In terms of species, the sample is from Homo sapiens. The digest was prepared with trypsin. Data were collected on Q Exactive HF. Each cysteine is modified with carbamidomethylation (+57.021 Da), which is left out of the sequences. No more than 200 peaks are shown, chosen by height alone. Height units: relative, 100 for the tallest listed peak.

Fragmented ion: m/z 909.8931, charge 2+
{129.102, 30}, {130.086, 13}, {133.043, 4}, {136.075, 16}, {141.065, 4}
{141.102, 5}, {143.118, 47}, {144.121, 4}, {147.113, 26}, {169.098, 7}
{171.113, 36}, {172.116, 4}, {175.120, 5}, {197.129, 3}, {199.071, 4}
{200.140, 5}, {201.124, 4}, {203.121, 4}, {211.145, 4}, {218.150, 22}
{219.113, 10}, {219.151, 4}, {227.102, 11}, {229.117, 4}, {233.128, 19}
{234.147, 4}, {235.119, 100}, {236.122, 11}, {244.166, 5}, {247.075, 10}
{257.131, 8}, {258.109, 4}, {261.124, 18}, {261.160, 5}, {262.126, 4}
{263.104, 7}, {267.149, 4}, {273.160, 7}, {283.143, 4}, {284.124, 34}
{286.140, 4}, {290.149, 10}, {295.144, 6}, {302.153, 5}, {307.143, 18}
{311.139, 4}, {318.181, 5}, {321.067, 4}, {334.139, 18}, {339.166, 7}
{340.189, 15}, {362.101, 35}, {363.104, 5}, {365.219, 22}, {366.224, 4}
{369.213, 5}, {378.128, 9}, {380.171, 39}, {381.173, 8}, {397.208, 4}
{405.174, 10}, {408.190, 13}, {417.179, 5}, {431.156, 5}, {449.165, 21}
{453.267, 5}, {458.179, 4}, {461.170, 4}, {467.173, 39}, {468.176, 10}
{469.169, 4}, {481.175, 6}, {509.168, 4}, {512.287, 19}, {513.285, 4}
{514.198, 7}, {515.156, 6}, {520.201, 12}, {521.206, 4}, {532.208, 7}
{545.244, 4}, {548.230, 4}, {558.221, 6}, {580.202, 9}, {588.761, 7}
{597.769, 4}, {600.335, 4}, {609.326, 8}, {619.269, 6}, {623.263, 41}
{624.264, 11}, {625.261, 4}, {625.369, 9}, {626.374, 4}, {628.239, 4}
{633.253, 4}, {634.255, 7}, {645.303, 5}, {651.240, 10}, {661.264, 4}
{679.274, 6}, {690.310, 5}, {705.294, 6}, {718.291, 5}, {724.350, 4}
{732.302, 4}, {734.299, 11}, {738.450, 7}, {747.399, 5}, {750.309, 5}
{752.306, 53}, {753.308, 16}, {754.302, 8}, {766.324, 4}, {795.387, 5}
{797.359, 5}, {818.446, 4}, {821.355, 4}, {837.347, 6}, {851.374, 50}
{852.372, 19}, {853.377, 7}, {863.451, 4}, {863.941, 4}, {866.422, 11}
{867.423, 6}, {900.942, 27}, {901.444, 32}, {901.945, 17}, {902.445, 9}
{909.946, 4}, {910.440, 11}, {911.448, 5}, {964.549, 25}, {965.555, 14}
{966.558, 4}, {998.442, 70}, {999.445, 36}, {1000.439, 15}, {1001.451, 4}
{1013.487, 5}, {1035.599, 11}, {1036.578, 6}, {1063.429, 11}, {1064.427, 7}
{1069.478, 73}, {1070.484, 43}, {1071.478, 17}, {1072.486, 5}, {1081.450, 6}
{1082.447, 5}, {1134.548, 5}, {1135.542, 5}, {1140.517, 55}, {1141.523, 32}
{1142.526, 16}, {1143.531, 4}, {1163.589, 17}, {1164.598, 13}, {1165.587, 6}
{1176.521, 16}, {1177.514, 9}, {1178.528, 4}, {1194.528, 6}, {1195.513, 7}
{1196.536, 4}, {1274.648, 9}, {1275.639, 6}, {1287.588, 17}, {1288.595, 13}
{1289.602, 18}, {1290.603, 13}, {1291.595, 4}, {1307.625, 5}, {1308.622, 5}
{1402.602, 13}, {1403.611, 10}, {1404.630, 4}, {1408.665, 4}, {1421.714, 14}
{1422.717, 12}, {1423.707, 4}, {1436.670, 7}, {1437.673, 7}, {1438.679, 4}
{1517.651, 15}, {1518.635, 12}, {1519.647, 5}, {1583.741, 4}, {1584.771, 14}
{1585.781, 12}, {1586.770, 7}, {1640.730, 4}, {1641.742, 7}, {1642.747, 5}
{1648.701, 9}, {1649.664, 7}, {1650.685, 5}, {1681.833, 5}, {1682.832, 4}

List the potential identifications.
AVMDDFAAFVEK[+27.9949]CCK (0.90)

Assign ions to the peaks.
1069.478  y8
998.442  y7
1140.517  y9
752.306  y5
851.374  y6
143.118  a2
1070.484  y8 iso1
623.263  y4
467.173  y3
171.113  b2
999.445  y7 iso1
362.101  int MDD
1141.523  y9 iso1
129.102  y1-18
147.113  y1
449.165  y3-18
852.372  y6 iso1
307.143  y2
1289.602  y10 iso2
334.139  int DFA
1287.588  y10
1071.478  y8 iso2
753.308  y5 iso1
1142.526  y9 iso2
1517.651  y12
130.086  y1-17
1402.602  y11
1288.595  y10 iso1
1290.603  y10 iso3
624.264  y4 iso1
734.299  y5-18
290.149  int FAA
1403.611  y11 iso1
468.176  y3 iso1
405.174  int DFAA
378.128  int DDF
532.208  b5
853.377  y6 iso2
514.198  b5-18
679.274  b6
1072.486  y8 iso3
363.104  int MDD iso1
750.309  b7
417.179  b4
302.153  b3
318.181  int AFV
133.043  immonium C(cam)
661.264  b6-18
509.168  int MDDF
732.302  b7-18
144.121  a2 iso1
821.355  b8
1143.531  y9 iso3
1196.536  b11
461.170  int VMDD
172.116  b2 iso1

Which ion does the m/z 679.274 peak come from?
The ion at m/z 679.274 is b6, corresponding to the first 6 residues (AVMDDF), charge 1+.

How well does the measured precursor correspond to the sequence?
Using the theoretical m/z of 909.8966, one obtains an error of -3.9 ppm.

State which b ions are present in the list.
b2, b3, b4, b5, b6, b7, b8 and b11.